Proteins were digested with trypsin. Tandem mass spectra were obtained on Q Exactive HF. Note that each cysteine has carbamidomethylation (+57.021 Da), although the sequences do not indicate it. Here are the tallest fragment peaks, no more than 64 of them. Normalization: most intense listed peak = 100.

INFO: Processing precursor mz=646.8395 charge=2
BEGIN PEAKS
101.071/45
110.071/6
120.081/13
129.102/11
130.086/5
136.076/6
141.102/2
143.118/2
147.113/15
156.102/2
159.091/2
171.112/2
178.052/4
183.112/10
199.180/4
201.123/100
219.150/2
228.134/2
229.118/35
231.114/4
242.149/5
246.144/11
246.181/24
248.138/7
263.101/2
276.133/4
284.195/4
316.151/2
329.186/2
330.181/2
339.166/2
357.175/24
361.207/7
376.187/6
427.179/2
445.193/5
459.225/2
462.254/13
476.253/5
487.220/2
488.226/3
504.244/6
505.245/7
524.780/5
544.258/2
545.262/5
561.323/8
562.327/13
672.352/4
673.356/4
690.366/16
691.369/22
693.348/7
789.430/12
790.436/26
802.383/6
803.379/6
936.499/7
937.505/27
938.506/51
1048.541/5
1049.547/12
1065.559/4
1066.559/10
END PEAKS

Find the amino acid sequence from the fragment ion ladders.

Precursor neutral mass is 1291.664 Da (m/z 646.8395, charge state 2+).

y series (read from the C-terminus; start 19.018, water plus a proton):
y1 147.113: +128.095 = K
y2 246.181: +99.068 = V
y3 361.207: +115.026 = D
y4 462.254: +101.047 = T
y5 561.323: +99.069 = V
y6 690.366: +129.043 = E
y7 789.430: +99.064 = V
y8 936.499: +147.069 = F
Interval from the last y ion to the full peptide (MH+): 356.17 = a gap of unknown composition

b ladder from the N-terminus, baseline proton = 1.007:
b2 229.118: +228.111 = possibly D + L/I, or E + V, or M + P (order not shown)
b3 357.175: +128.057 = Q
b4 504.244: +147.069 = F

These steps get as far as [gap 228.111]QFVEVTDVK, leaving the gaps open.

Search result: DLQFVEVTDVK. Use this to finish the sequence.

Gap 228.111 -> DL (228.111)
The whole peptide comes to 1291.666 Da, against 1291.664 measured.

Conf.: 99%
Assignments: 101.071 is imm(Q) | 120.081 is imm(F) | 129.102 is y1-H2O | 130.086 is y1-NH3 | 147.113 is y1 | 201.123 is a2 | 229.118 is b2 | 242.149 is internal LQ | 246.181 is y2 | 248.138 is internal QF-CO | 276.133 is internal QF | 316.151 is internal VTD | 339.166 is b3-H2O | 357.175 is b3 | 361.207 is y3 | 376.187 is internal FVE | 445.193 is internal EVTD | 462.254 is y4 | 476.253 is a4 | 487.220 is b4-NH3 | 504.244 is b4 | 561.323 is y5 | 672.352 is y6-H2O | 690.366 is y6 | 789.430 is y7 | 936.499 is y8